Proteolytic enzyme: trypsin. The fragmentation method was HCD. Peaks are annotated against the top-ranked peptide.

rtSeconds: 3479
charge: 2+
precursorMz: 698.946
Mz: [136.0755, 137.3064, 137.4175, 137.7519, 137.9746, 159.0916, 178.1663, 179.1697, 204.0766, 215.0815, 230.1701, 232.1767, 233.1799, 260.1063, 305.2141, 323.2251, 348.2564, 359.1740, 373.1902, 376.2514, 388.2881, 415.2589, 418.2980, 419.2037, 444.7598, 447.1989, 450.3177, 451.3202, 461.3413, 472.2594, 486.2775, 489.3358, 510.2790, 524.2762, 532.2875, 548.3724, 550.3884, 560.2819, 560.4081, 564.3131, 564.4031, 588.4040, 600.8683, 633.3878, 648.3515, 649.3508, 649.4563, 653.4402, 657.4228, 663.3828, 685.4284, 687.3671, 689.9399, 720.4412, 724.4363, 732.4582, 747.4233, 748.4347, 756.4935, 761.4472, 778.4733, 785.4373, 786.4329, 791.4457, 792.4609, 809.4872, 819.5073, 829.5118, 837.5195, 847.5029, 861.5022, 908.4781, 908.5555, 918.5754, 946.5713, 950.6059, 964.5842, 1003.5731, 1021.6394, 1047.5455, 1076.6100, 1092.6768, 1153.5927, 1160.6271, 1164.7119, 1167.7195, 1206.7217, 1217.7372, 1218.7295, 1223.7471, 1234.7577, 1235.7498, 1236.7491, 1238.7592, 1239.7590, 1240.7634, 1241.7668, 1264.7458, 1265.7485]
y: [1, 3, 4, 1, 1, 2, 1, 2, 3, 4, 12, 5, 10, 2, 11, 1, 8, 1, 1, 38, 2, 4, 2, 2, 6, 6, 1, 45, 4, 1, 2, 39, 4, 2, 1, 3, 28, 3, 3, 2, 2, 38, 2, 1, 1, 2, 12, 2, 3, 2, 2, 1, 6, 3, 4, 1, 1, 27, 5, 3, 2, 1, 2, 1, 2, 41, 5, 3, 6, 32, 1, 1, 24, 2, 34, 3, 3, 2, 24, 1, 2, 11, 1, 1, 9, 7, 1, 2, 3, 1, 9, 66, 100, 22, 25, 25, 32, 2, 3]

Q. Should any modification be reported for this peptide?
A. The answer is yes: a TMTpro tag on the N-terminus, carbamidomethylation on C4 and a TMTpro tag on K7.

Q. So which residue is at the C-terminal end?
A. It is lysine (K).

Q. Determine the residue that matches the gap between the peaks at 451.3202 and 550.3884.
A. The step is 99.0682; valine (V) has residue mass 99.0684 and matches it.

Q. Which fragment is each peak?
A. 451.3202 y1 +K(tmtpro), 550.3884 y2 +V, 649.4563 y3 +V, 809.4872 y4 +C(cam), 908.5555 y5 +V, 1021.6394 y6 +L, 376.2514 b1 +(tmtpro)-A, 489.3358 b2 +L, 588.4040 b3 +V, 748.4347 b4 +C(cam), 847.5029 b5 +V, 946.5713 b6 +V, 792.4609 y4-NH3, 348.2564 a1, 461.3413 a2, 560.4081 a3, 720.4412 a4, 819.5073 a5, 918.5754 a6, 689.9399 precursor-H2O 2+, 260.1063 int VC(cam), 359.1740 int VC(cam)V, 373.1902 int LVC(cam), 472.2594 int LVC(cam)V, 305.2141 whole tag

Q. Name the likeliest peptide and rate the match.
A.
  (tmtpro)-ALVC(cam)VVK(tmtpro)	99%

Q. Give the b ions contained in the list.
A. b1, b2, b3, b4, b5 and b6.

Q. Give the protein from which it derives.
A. WD repeat and FYVE domain-containing protein 3 (Wdfy3, Q6VNB8), residues 1433 to 1439.